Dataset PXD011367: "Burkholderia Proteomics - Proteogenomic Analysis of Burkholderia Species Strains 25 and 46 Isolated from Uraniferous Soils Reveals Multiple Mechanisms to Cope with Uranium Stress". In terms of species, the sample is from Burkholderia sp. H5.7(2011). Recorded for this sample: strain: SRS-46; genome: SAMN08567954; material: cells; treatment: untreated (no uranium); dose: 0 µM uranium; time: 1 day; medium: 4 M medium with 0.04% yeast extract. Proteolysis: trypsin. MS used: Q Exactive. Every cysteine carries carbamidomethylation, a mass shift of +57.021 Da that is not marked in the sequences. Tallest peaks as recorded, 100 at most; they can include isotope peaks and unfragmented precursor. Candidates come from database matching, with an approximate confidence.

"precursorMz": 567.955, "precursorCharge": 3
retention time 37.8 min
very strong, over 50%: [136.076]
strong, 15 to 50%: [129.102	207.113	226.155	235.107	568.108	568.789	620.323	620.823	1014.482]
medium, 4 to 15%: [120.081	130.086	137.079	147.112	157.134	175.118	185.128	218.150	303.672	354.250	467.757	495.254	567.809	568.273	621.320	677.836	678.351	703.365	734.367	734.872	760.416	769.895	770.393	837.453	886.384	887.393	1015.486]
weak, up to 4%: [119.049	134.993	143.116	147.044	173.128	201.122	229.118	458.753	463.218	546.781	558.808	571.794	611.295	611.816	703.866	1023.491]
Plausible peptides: {"YALDPKKFEDNYAK": "99%"}
Modified residues: none | Calculated mass: 1700.8410 Da | Matched intensity: 78% | Cleavages seen: 11 of 13 | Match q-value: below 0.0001 | Stretches of unproven order: F8-E9, N11-Y12
Peak identities:
* 120.081 = F immonium
* 129.102 = y1-H2O
* 130.086 = y1-NH3
* 136.076 = Y immonium
* 137.079 = Y immonium M+1
* 147.112 = y1
* 157.134 = internal-AL-CO
* 185.128 = internal-AL
* 201.122 = y2-NH3
* 207.113 = a2
* 218.150 = y2
* 226.155 = internal-PK
* 229.118 = internal-LD
* 235.107 = b2
* 354.250 = internal-PKK
* 463.218 = b4
* 495.254 = y4
* 546.781 = b9 2+
* 571.794 = y9 2+
* 611.816 = y10-NH3 2+
* 620.323 = y10 2+
* 620.823 = y10 2+ M+1
* 621.320 = y10 2+ M+2
* 677.836 = y11 2+
* 734.367 = y12 2+
* 734.872 = y12 2+ M+1
* 769.895 = y13 2+
* 770.393 = y13 2+ M+1
* 886.384 = y7
* 887.393 = y7 M+1
* 1014.482 = y8
* 1015.486 = y8 M+1